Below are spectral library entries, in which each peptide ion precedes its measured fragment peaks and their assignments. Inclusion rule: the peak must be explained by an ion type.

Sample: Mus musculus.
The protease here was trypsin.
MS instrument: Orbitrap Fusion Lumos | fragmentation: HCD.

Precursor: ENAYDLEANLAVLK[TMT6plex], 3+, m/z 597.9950
136.076 10 imm Y
186.087 6 int NA
200.139 2 int NL-CO
201.123 4 int DL-CO
226.082 10 b2-H2O
228.134 2 int NL
229.118 3 int DL
230.170 10 whole tag
243.134 3 int LE
244.093 6 b2
279.098 3 int YD
297.120 12 b3-H2O
299.172 3 int ANL
315.130 9 b3
350.135 5 int AYD
358.161 5 int DLE
376.276 65 y1
428.214 3 int LEAN
429.198 3 int DLEA
460.183 5 b4-H2O
464.178 2 int NAYD
489.360 100 y2
521.225 3 int YDLE
575.210 15 b5-H2O
576.195 2 b5-NH3
588.429 66 y3
593.221 6 b5
659.466 44 y4
678.310 2 a6
688.294 5 b6-H2O
689.279 3 b6-NH3
706.305 8 b6
772.550 5 y5
817.336 4 b7-H2O
818.321 4 b7-NH3
835.347 8 b7
886.593 2 y6
888.374 2 b8-H2O
889.358 3 b8-NH3
906.384 5 b8
1003.401 3 b9-NH3
1020.427 5 b9
How sure: 99%

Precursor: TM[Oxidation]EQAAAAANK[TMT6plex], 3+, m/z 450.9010
143.081 12 int AA
230.170 55 whole tag
240.097 10 int EQ-H2O
249.090 19 b2
258.109 5 int EQ
277.085 6 int M[Oxidation]E
314.135 5 b3-CH4SO
329.145 6 int EQA
376.276 59 y1
378.133 11 b3
405.144 9 int M[Oxidation]EQ
442.191 5 b4-CH4SO
473.293 24 y2-NH3
490.319 100 y2
506.192 18 b4
544.329 11 y3-NH3
559.218 10 b5-H2O
561.356 57 y3
577.228 38 b5
630.257 17 b6-H2O
632.393 22 y4
648.267 23 b6
703.429 9 y5
719.301 6 b7
How sure: 99%

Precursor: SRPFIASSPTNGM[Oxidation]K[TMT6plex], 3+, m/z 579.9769
227.114 27 b2-NH3
230.170 40 whole tag
244.140 16 b2
336.695 8 b6^2
358.212 8 int PFI
376.275 86 y1
446.742 12 y6^2
459.313 24 y2-CH4SO
488.259 47 b4
516.334 54 y3-CH4SO
523.311 16 y2
573.351 25 a5
601.345 37 b5
630.377 43 y4-CH4SO
644.387 19 a6
672.382 37 b6
677.349 9 y4-NH3
694.375 25 y4
731.422 37 a7
741.405 42 b7-H2O
759.415 22 b7
778.396 9 y5-NH3
795.422 11 y5
818.451 100 a8
828.435 31 b8-H2O
828.479 10 y6-CH4SO
846.446 74 b8
1026.536 18 b10-H2O
How sure: 99%

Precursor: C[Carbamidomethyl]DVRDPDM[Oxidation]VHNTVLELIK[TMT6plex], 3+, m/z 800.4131
201.123 9 int TV
216.097 7 int NT
230.170 38 whole tag
252.109 19 int HN
276.065 10 b2
371.203 9 int DVR
376.275 100 y1
429.674 7 b7^2
489.359 63 y2
602.443 39 y3
621.255 8 b10^2
621.756 10 b10^2+i
646.263 34 b5
678.278 11 b11^2
678.777 11 b11^2+i
713.477 11 y4-H2O
719.794 8 b12-H2O^2
728.802 8 b12^2
731.486 47 y4
844.569 69 y5
858.340 43 b7
943.638 22 y6
1005.378 14 b8
1040.446 30 b9-CH4SO
1044.684 12 y7
1076.449 20 a9
1104.442 25 b9
1158.727 16 y8
How sure: 99%

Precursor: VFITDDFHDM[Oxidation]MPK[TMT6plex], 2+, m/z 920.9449
120.081 22 imm F
187.144 3 int IT-CO
215.139 6 int IT
217.082 3 int TD
219.149 33 a2
230.170 24 whole tag
233.165 6 int FI-CO
247.144 37 b2
253.093 11 int HD
261.160 3 int FI
285.135 4 int FH
332.109 10 int TDD
360.228 3 b3
376.276 26 y1
400.162 7 int DFH
445.193 6 int ITDD
470.250 5 y6-CH4SO^2
473.328 100 y2
502.249 4 y6^2
515.189 5 int DDFH
604.369 15 y3
687.406 29 y4-CH4SO
751.404 5 y4
802.433 27 y5-CH4SO
866.430 7 y5
939.491 13 y6-CH4SO
947.463 2 a8
948.465 3 a8+i
975.455 3 b8
1003.487 2 y6
1004.494 3 y6+i
1086.559 3 y7-CH4SO
1087.564 4 y7-CH4SO+i
1090.481 6 b9
1417.662 3 y10-CH4SO
How sure: 98%